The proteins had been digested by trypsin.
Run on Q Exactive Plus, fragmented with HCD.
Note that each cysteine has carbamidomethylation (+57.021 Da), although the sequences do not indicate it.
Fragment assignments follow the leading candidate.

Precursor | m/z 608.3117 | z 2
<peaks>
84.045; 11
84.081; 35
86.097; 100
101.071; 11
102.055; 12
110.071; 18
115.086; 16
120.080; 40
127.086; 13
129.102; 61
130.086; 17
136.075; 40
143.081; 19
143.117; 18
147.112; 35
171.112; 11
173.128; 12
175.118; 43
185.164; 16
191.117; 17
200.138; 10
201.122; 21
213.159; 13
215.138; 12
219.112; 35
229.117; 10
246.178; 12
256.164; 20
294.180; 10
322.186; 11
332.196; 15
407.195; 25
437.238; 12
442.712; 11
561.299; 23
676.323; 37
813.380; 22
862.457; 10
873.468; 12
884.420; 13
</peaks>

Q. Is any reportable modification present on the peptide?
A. Yes, the peptide bears deamidation on N6.

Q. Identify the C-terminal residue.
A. It is arginine (R).

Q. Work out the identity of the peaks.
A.
175.12  y1 +R
561.30  y5
676.32  y6 +N(+0.98)
813.38  y7 +H
407.20  y7(2+)
884.42  y8 +A
442.71  y8(2+)
219.11  b2 +AF
332.20  b3 +L
191.12  a2
143.12  internal GL-CO
171.11  internal GL
173.13  internal LS-CO
201.12  internal LS
322.19  internal LAH
84.05  imm E-H2O
86.10  imm L/I
102.06  imm E
110.07  imm H
120.08  imm F

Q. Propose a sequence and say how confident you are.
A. AFLAHN(+0.98)GLSER [very strong]

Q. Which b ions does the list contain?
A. b2 and b3.

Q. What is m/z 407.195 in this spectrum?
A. Assignment for m/z 407.195: y7(2+), i.e. the last 7 residues (HNGLSER), charge 2+.